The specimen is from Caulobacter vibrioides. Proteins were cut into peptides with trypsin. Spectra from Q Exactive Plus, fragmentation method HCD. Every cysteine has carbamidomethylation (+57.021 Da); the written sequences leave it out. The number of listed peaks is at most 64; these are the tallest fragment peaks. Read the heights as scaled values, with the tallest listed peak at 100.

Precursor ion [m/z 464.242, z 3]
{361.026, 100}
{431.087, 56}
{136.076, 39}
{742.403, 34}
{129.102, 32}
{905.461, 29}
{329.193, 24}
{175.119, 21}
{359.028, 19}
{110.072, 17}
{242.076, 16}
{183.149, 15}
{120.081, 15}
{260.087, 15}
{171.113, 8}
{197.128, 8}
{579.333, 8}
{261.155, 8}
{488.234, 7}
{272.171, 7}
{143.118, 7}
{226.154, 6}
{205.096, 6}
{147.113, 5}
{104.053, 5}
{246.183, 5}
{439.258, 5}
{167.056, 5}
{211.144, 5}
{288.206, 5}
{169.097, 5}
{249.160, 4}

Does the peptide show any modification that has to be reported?
No, none to report.

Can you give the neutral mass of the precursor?
Neutral mass: 1389.704 Da; formula: (m/z − 1.00728) × 3.

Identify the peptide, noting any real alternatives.
1. LGSDLYYLHGPR (0.99)

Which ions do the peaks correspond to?
110.072: immonium H
136.076: immonium Y
143.118: a2
171.113: b2
175.119: y1
242.076: internal GSD-18
260.087: internal GSD
272.171: y2
329.193: y3
579.333: y5
742.403: y6
905.461: y7